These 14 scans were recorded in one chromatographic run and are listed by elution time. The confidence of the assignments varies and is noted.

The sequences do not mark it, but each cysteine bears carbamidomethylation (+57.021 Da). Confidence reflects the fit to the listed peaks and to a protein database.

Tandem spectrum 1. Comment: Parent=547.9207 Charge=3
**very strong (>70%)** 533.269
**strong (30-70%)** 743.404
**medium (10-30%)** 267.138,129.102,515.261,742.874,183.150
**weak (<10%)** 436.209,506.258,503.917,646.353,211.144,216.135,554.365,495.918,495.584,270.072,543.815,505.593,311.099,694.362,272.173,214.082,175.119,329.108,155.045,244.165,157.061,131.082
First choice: SS[Phospho]GDESKKPLPSSSR (weak); else S[Phospho]SGDESKKPLPSSSR (weak)
Same sequence; the site is what is uncertain.
Taxon: Homo sapiens
Matched peaks (best match):
- 157.061: b(2)-98
- 175.119: y(1)
- 183.150: int(PL-28)
- 211.144: int(PL)
- 214.082: b(3)-98
- 216.135: int(SK)
- 267.138: y(5)^2+
- 329.108: b(4)-98
- 436.209: y(4)
- 506.258: b(10)-98^2+
- 515.261: prec-98^3+
- 533.269: y(5)
- 543.815: y(10)^2+
- 646.353: y(6)
- 694.362: y(13)^2+
- 743.404: y(7)

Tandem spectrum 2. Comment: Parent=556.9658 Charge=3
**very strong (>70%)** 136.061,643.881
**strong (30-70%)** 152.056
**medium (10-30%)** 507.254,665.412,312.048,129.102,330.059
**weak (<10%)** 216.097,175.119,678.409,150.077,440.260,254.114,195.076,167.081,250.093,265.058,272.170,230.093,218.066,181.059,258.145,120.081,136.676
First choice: SQPS[Phospho]PVTVKPKPPAR (moderate); else SQPSPVT[Phospho]VKPKPPAR (very weak)
Same sequence; the site is what is uncertain.
Taxon: Homo sapiens
Matched peaks (best match):
- 175.119: y(1)
- 216.097: b(2)
- 440.260: y(4)
- 665.412: y(6)
- 678.409: y(13)-98^2+

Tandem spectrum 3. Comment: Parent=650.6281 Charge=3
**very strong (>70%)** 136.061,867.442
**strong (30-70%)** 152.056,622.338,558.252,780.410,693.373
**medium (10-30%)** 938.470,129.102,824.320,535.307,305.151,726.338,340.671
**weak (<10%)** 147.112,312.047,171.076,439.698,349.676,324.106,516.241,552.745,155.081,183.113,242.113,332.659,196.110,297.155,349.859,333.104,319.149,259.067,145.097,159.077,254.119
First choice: KDASSS[Phospho]PASTASSASSTSLK (weak); else KDASS[Phospho]SPASTASSASSTSLK (very weak); else KDAS[Phospho]SSPASTASSASSTSLK (very weak)
Same sequence; the site is what is uncertain.
Taxon: Homo sapiens
Matched peaks (best match):
- 129.102: y(1)-18
- 147.112: y(1)
- 159.077: int(AS)
- 297.155: b(3)-18
- 535.307: y(5)
- 558.252: b(6)-98
- 622.338: y(6)
- 693.373: y(7)
- 726.338: b(8)-98
- 780.410: y(8)
- 824.320: b(8)
- 867.442: y(9)
- 938.470: y(10)

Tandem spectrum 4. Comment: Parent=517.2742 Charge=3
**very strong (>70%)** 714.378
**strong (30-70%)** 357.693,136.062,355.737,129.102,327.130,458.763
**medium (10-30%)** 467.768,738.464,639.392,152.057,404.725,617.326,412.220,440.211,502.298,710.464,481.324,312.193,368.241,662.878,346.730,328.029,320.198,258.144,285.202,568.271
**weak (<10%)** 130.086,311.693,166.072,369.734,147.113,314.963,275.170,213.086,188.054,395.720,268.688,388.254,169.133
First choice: RKT[Phospho]ITGVPDNIQK (moderate); else RKTIT[Phospho]GVPDNIQK (very weak)
Same sequence; the site is what is uncertain.
Taxon: Homo sapiens
Matched peaks (best match):
- 129.102: y(1)-18
- 130.086: y(1)-17
- 147.113: y(1)
- 213.086: int(PD)
- 258.144: y(2)-17
- 275.170: y(2)
- 285.202: b(2)
- 320.198: b(6)-98^2+
- 327.130: int(PDN)
- 357.693: y(6)^2+
- 368.241: b(3)-98
- 369.734: b(7)-98^2+
- 388.254: y(3)
- 440.211: int(PDNI)
- 481.324: b(4)-98
- 502.298: y(4)
- 568.271: int(PDNIQ)
- 617.326: y(5)
- 639.392: b(6)-98
- 714.378: y(6)
- 738.464: b(7)-98

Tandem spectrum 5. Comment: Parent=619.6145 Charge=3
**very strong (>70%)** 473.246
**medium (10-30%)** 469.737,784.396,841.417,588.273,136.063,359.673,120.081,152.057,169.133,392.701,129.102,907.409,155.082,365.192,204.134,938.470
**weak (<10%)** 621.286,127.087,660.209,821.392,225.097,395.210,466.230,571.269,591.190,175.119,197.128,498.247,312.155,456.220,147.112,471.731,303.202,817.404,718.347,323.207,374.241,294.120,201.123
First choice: SHS[Phospho]QASLAGPGPVDPSNR (strong); else S[Phospho]HSQASLAGPGPVDPSNR (very weak)
Same sequence; the site is what is uncertain.
PTMs: phosphorylation on S3
Mass error: +0.1 ppm
Taxon: Homo sapiens
Matched peaks (best match):
- 127.087: int(GP-28)
- 155.082: int(GP)
- 169.133: int(PV-28)
- 175.119: y(1)
- 197.128: int(PV)
- 201.123: int(SL)
- 225.097: b(2)
- 294.120: b(3)-98
- 312.155: int(PVD)
- 392.701: y(7)^2+
- 456.220: y(4)-17
- 466.230: int(PGPVD)
- 469.737: y(9)^2+
- 473.246: y(4)
- 498.247: y(10)^2+
- 588.273: y(5)
- 591.190: b(5)
- 660.209: b(6)-18
- 784.396: y(7)
- 821.392: b(9)-98
- 841.417: y(8)
- 938.470: y(9)

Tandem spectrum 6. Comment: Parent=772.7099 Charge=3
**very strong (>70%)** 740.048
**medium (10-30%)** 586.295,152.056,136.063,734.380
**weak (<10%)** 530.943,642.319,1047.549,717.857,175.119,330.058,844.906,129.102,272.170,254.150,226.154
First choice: IGTLQDRPPS[Phospho]PFREPPGSER (strong)
PTMs: phosphorylation on S10
Mass error: +0.8 ppm
Taxon: Homo sapiens
Matched peaks:
- 175.119: y(1)
- 254.150: b(3)-18
- 586.295: y(10)^2+
- 642.319: y(6)
- 717.857: y(13)-98^2+
- 740.048: prec-98^3+
- 844.906: y(14)^2+
- 1047.549: b(10)-98

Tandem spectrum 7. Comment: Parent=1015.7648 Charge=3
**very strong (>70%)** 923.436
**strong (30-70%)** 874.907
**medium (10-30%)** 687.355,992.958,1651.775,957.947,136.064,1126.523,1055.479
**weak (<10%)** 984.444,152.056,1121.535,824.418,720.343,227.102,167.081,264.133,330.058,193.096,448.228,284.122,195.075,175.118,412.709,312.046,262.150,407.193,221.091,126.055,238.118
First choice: GYDSGPEGGAAAS[Phospho]PPPDAELAACHPAAWSR (very strong)
PTMs: phosphorylation on S13
Mass error: -1.1 ppm
Taxon: Homo sapiens
Matched peaks:
- 175.118: y(1)
- 193.096: a(2)
- 221.091: b(2)
- 227.102: int(PE)
- 262.150: y(2)
- 284.122: int(GPE)
- 407.193: int(PPPD)
- 412.709: y(7)^2+
- 448.228: y(3)
- 687.355: y(6)
- 720.343: y(13)^2+
- 824.418: y(7)
- 874.907: y(16)^2+
- 923.436: y(17)^2+
- 957.947: y(18)-98^2+
- 984.444: y(8)
- 1055.479: y(9)
- 1126.523: y(10)

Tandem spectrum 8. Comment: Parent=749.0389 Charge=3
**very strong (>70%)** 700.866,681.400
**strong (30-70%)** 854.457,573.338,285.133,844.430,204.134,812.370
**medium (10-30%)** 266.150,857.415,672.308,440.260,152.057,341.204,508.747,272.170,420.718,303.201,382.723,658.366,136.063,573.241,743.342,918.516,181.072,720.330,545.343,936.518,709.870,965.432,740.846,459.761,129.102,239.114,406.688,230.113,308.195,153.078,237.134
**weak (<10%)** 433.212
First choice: SSPPAPPLPPGSGSPGT[Phospho]PQALPR (moderate); else SSPPAPPLPPGSGS[Phospho]PGTPQALPR (very weak)
Same sequence; the site is what is uncertain.
Taxon: Homo sapiens
Matched peaks (best match):
- 266.150: int(PPA)
- 272.170: y(2)
- 308.195: int(PPL)
- 341.204: y(6)^2+
- 382.723: y(7)-98^2+
- 459.761: y(9)-98^2+
- 508.747: y(9)^2+
- 573.338: int(PPAPPL)
- 681.400: y(6)
- 700.866: y(15)-98^2+
- 740.846: y(15)-18^2+
- 854.457: y(18)-98^2+
- 918.516: y(9)-98

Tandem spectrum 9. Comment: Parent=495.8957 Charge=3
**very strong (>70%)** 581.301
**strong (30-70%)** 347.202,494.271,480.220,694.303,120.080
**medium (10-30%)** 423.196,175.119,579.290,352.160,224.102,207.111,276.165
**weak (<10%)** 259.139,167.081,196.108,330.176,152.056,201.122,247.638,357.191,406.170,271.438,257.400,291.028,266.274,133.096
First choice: GS[Phospho]PQAGVDLSFATR (very strong)
PTMs: phosphorylation on S2
Mass error: -0.5 ppm
Taxon: Homo sapiens
Matched peaks:
- 120.080: imm. F
- 175.119: y(1)
- 201.122: int(LS)
- 224.102: b(3)-98
- 247.638: y(4)^2+
- 259.139: y(2)-17
- 276.165: y(2)
- 330.176: y(3)-17
- 347.202: y(3)
- 352.160: b(4)-98
- 423.196: b(5)-98
- 480.220: b(6)-98
- 494.271: y(4)
- 579.290: b(7)-98
- 581.301: y(5)
- 694.303: b(8)-98

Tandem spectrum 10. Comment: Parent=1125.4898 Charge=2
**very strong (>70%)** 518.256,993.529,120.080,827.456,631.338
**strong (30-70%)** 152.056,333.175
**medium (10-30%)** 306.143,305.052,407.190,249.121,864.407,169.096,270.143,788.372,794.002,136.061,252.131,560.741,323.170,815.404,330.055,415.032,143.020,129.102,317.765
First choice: SAFTPATATGSS[Phospho]PS[Phospho]PVLGQGEK (weak); else SAFTPAT[Phospho]ATGSSPS[Phospho]PVLGQGEK (very weak); else SAFTPATAT[Phospho]GSSPS[Phospho]PVLGQGEK (very weak); else SAFTPATATGS[Phospho]SPS[Phospho]PVLGQGEK (very weak)
Same sequence; the site is what is uncertain.
Taxon: Homo sapiens
Matched peaks (best match):
- 120.080: imm. F
- 129.102: y(1)-18
- 169.096: int(PA)
- 249.121: int(FT)
- 252.131: int(TPA-18)
- 270.143: int(TPA)
- 306.143: b(3)
- 333.175: y(3)
- 407.190: b(4)
- 518.256: y(5)
- 631.338: y(6)
- 827.456: y(8)
- 993.529: y(10)-98

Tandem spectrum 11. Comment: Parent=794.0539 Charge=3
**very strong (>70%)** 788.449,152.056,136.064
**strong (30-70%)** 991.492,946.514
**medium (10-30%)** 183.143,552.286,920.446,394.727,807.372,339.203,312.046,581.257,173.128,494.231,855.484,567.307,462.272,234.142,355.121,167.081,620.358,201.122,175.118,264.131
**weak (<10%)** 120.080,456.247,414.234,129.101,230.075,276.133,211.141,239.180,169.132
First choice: ISPLSS[Phospho]PCSSPLQGTPASSLVSK (very weak); else ISPLSSPCSS[Phospho]PLQGTPASSLVSK (very weak); else ISPLS[Phospho]SPCSSPLQGTPASSLVSK (very weak); else ISPLSSPCS[Phospho]SPLQGTPASSLVSK (very weak)
Same sequence; the site is what is uncertain.
Taxon: Homo sapiens
Matched peaks (best match):
- 129.101: y(1)-18
- 173.128: a(2)
- 201.122: b(2)
- 234.142: y(2)
- 339.203: int(PLQ)
- 394.727: y(8)^2+
- 567.307: b(6)-98
- 620.358: y(6)
- 788.449: y(8)
- 946.514: y(10)

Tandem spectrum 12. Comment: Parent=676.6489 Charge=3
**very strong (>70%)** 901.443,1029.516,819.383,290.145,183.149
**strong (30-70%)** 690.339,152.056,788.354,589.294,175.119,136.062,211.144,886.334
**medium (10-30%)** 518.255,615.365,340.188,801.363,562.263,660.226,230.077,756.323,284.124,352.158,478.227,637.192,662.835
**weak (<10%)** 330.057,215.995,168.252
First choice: S[Phospho]PGSPPGPELPIETALDDR (moderate); else SPGS[Phospho]PPGPELPIETALDDR (very weak)
Same sequence; the site is what is uncertain.
Taxon: Homo sapiens
Matched peaks (best match):
- 175.119: y(1)
- 183.149: int(LP-28)
- 211.144: int(LP)
- 284.124: int(GPE)
- 290.145: y(2)
- 340.188: int(PEL)
- 478.227: int(PPGPE)
- 518.255: y(4)
- 562.263: b(7)-98
- 589.294: y(5)
- 690.339: y(6)
- 788.354: b(9)-98
- 819.383: y(7)
- 886.334: b(9)
- 901.443: b(10)-98
- 1029.516: y(9)

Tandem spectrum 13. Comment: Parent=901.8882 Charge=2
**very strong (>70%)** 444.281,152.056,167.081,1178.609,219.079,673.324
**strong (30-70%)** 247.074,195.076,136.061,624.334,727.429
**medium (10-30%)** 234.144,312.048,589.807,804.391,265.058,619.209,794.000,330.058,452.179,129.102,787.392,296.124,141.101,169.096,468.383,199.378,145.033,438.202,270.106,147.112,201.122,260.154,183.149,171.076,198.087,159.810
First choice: DMLPS[Phospho]PEQTLS[Phospho]PLSK (strong); else DMLPS[Phospho]PEQT[Phospho]LSPLSK (very weak)
Same sequence; the site is what is uncertain.
PTMs: phosphorylation on S5 and phosphorylation on S11
Mass error: +0.4 ppm
Taxon: Homo sapiens
Matched peaks (best match):
- 129.102: y(1)-18
- 147.112: y(1)
- 219.079: a(2)
- 234.144: y(2)
- 247.074: b(2)
- 444.281: y(4)
- 619.209: int(PS[Phospho]PEQ)
- 673.324: y(12)-98^2+
- 727.429: y(7)-98

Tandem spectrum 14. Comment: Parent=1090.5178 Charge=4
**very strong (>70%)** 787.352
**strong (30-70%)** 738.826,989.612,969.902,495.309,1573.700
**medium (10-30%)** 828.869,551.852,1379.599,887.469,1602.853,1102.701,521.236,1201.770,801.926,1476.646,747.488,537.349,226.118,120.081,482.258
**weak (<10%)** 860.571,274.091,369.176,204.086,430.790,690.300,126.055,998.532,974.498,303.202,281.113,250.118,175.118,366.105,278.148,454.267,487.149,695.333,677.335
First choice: RPAVLPLLELVGESGNNTSTDGSLPST[Phospho]PPPAEEEEDELYR (moderate); else RPAVLPLLELVGESGNNTSTDGSLPS[Phospho]TPPPAEEEEDELYR (very weak)
Same sequence; the site is what is uncertain.
Matched peaks (best match):
- 175.118: y(1)
- 366.105: int(PST[Phospho])
- 430.790: b(8)^2+
- 495.309: b(9)^2+
- 537.349: b(5)
- 551.852: b(10)^2+
- 690.300: y(11)^2+
- 695.333: y(5)
- 738.826: y(12)^2+
- 747.488: b(7)
- 787.352: y(13)^2+
- 828.869: y(14)-98^2+
- 860.571: b(8)
- 969.902: y(16)^2+
- 989.612: b(9)
- 1102.701: b(10)
- 1201.770: b(11)
- 1379.599: y(11)
- 1476.646: y(12)
- 1573.700: y(13)

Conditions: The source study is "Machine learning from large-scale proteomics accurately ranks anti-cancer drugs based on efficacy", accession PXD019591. The specimen is from Homo sapiens. The sample: material: cancer cell line. The peptides result from digestion with trypsin. What were the spectra measured on? Q Exactive Plus.